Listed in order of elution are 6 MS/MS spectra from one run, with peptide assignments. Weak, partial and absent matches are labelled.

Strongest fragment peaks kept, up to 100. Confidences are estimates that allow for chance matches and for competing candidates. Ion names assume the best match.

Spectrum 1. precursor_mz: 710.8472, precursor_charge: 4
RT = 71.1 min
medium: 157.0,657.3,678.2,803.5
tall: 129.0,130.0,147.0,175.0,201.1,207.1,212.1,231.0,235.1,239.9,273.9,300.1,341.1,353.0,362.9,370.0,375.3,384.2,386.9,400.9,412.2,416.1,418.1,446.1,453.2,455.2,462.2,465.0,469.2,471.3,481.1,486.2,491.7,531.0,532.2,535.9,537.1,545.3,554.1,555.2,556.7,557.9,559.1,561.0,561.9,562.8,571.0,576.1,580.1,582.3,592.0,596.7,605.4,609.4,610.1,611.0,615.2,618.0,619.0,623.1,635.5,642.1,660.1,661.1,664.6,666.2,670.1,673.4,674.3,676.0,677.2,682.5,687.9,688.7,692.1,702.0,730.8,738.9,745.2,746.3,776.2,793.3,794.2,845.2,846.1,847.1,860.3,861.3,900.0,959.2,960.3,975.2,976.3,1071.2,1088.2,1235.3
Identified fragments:
- y1-H2O, 157.0
- y1, 175.0
- y3 or b4, 416.1
- b8++, 462.2
- y4, 531.0
- y5-H2O, 642.1
- b6, 657.3
- y5, 660.1
- y5 isotope, 661.1
- b12++ or y11++, 682.5
- y12++, 738.9
- b7-H2O, 776.2
- y7, 845.2
- y8, 959.2
- y8 isotope, 960.3
- y9, 1088.2
- y10, 1235.3
Match: Q[+0.9840]KGTQLHEANQQLQFENNAEDLQR (0.30); else QKGTQLHEAN[+0.9840]QQLQFENNAEDLQR (0.20); else QKGTQ[+0.9840]LHEANQQLQFENNAEDLQR (0.15); else QKGTQLHEANQ[+0.9840]QLQFENNAEDLQR (0.10)
Same sequence; the site is what is uncertain.

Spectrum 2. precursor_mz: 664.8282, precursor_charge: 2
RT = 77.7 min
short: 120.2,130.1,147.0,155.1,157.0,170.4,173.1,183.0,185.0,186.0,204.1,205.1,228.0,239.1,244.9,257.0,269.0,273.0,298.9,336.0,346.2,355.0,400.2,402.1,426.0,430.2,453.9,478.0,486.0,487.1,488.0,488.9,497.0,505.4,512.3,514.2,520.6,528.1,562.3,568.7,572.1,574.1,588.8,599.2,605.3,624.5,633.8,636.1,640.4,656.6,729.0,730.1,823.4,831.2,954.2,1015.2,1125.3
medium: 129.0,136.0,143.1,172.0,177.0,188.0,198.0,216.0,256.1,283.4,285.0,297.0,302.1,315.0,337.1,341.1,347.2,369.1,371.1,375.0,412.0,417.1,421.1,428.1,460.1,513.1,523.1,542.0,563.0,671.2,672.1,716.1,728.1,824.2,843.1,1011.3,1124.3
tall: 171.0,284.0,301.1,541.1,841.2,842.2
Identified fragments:
- y1-H2O, 129.0
- y1, 147.0
- a3, 273.0
- b3-NH3 or y3-NH3, 284.0
- y3 or b3, 301.1
- b4-NH3, 341.1
- y9++, 421.1
- y5-NH3, 428.1
- y7, 671.2
- y7 isotope, 672.1
- y8, 728.1
- y8 isotope, 729.0
- y9, 841.2
- y9 isotope, 842.2
- b12, 1124.3
- b12 isotope, 1125.3
Match: GDKGEIGEPGSPGK at M+1 (0.99)
Calculated mass: 1326.6416 Da; Bonds covered: 5 of 13; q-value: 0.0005; Taxon: Homo sapiens

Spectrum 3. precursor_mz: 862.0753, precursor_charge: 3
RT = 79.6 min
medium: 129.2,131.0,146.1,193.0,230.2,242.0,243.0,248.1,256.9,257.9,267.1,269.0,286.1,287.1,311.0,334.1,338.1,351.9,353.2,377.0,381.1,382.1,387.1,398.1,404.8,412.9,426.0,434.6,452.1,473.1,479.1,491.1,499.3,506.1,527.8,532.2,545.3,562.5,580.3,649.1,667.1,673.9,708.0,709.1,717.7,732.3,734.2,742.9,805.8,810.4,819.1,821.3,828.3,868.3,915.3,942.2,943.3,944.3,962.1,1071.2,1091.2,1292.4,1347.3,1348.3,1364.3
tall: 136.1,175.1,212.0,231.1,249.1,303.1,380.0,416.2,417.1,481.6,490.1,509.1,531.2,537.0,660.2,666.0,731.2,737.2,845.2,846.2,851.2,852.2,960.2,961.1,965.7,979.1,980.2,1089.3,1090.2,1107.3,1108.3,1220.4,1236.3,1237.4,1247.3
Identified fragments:
- a2, 131.0
- y1, 175.1
- b3-H2O or b5++, 269.0
- y2, 303.1
- y3-H2O, 398.1
- y3, 416.2
- b9++, 490.1
- y4, 531.2
- y4 isotope, 532.2
- b5, 537.0
- b6-NH3, 649.1
- y5, 660.2
- y6, 731.2
- y6 isotope, 732.3
- b7, 737.2
- y7, 845.2
- y7 isotope, 846.2
- b8, 851.2
- y8-H2O, 942.2
- y8, 960.2
- y8 isotope, 961.1
- b9, 979.1
- b9 isotope, 980.2
- y9, 1089.3
- b10, 1107.3
- b10 isotope, 1108.3
- b11, 1220.4
- y10, 1236.3
- y10 isotope, 1237.4
- y11, 1364.3
Match: GTQLHEANQQLQFEN[+0.9840]NAEDLQR (0.60); else GTQLHEANQQLQFENN[+0.9840]AEDLQR (0.30)
Same sequence; the site is what is uncertain.
Taxon: Homo sapiens

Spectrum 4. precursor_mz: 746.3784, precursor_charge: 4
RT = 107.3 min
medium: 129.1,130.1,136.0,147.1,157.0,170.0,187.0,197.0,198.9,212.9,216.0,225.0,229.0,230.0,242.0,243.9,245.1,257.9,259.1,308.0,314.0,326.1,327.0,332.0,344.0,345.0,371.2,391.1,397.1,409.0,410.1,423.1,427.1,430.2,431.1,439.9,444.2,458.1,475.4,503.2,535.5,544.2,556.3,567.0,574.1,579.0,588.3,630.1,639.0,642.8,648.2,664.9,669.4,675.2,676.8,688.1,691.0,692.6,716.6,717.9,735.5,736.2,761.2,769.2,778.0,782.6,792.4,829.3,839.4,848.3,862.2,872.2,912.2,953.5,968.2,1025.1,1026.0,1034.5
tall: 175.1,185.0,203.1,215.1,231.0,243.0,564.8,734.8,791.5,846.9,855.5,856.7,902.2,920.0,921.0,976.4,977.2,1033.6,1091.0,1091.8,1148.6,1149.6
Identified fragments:
- imm(Y), 136.0
- y1, 175.1
- a2, 215.1
- b2, 243.0
- y3, 444.2
- y4-NH3 or b5-H2O, 556.3
- b6-H2O, 669.4
- y12++, 734.8
- y13++, 791.5
- y21+++, 846.9
- y14++, 855.5
- y15++, 920.0
- y17++, 1033.6
- y18++, 1091.0
- y19++, 1148.6
Match: ELTTEIDN[+0.9840]NIEQISSYKSEITELRR (0.70); else ELTTEIDNN[+0.9840]IEQISSYKSEITELRR (0.20)
Same sequence; the site is what is uncertain.
Taxon: Homo sapiens

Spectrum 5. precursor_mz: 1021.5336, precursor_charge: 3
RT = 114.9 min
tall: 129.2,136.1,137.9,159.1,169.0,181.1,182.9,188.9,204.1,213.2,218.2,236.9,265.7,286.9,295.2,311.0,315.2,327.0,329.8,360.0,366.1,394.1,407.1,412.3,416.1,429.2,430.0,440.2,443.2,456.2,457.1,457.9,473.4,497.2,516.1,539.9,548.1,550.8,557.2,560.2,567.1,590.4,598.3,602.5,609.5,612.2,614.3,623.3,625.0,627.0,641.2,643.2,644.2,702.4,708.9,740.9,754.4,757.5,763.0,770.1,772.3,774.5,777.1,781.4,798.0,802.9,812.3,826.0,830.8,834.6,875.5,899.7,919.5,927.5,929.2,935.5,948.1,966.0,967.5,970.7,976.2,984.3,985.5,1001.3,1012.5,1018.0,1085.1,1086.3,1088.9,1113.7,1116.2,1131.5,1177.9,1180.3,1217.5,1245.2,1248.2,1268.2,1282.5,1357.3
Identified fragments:
- imm(Y), 136.1
- a2, 159.1
- y2, 218.2
- y3, 315.2
- y4, 429.2
- y5, 516.1
- y6, 644.2
- y7, 757.5
- b16++, 875.5
- y9, 927.5
- y18++, 966.0
- y10, 984.3
- y21++, 1088.9
- b11, 1131.5
Match: EGVIDRDTASSILTYQVQTGGIIQSNPAK at M+1 (0.99)
Calculated mass: 3060.5728 Da; Bonds covered: 11 of 28; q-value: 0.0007; Taxon: Homo sapiens

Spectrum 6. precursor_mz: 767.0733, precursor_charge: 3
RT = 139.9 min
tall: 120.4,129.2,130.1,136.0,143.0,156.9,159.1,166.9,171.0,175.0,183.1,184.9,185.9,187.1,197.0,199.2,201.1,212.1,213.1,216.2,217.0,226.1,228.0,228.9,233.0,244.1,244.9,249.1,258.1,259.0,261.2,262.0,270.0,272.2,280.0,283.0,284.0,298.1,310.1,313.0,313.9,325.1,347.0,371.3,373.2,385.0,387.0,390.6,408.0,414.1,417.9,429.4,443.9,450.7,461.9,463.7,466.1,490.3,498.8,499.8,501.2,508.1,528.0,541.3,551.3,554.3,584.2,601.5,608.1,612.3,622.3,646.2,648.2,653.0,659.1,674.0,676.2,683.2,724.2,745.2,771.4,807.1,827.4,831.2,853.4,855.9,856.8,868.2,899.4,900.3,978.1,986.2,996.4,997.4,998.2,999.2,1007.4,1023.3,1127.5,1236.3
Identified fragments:
- y1, 175.0
- b2-NH3, 244.9
- b2, 262.0
- y2-H2O, 270.0
- b6, 676.2
- b16-H2O++, 853.4
- y8, 899.4
- y9, 996.4
- y9 isotope, 997.4
Match: NM[+15.9949]VSDLLTDPSLPPQVISSLR at M+1 (0.60)

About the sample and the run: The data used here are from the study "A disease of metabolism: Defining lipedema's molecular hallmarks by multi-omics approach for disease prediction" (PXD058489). Taxonomy: Homo sapiens. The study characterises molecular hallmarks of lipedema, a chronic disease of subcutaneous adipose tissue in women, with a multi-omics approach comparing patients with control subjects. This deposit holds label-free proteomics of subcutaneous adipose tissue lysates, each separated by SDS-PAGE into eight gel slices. The digestion used trypsin. The experiment used Orbitrap Fusion Lumos as its mass spectrometer. The fragment scans are low resolution (about ±0.5 m/z).